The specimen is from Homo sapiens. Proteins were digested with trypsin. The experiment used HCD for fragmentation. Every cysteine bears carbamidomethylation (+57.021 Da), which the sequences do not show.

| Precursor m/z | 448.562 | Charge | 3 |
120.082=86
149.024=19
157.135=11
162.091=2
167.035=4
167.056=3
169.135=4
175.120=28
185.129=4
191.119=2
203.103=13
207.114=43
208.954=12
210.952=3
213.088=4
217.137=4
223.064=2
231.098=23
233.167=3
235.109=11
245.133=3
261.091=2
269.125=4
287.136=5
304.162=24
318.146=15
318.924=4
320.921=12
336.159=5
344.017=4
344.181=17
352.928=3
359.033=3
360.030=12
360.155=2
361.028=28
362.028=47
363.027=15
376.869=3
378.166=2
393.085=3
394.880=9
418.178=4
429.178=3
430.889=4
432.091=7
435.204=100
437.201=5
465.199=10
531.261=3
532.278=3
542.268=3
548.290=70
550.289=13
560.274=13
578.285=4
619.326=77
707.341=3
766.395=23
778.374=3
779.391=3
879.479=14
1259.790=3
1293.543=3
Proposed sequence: SFTELFALMER - very strong
Elemental formula: C61H94N14O18S; Backbone bonds with an ion: 9 of 10; Protein: Tetratricopeptide repeat protein 29 (TTC29, Q8NA56); Location: 80-90; Order not shown by the fragments: S1-F2
Fragment assignments: 435.204 y3 | 120.082 imm(F) | 619.326 y5 | 548.290 y4 | 207.114 a2 | 175.120 y1 | 304.162 y2 | 766.395 y6 | 231.098 internal TE | 344.181 internal TEL | 318.146 b3-18 | 879.479 y7 | 560.274 b5-18 | 203.103 internal TE-28 | 550.289 a5 | 157.135 internal AL-28 | 235.109 b2 | 465.199 b4 | 287.136 y2-17 | 336.159 b3 | 185.129 internal AL | 418.178 y3-17 | 213.088 internal TE-18 | 578.285 b5 | 217.137 internal LM-28 | 778.374 b7-18 | 707.341 b6-18 | 531.261 y4-17 | 245.133 internal LM | 360.155 internal FTE-18 | 261.091 internal ME | 378.166 internal FTE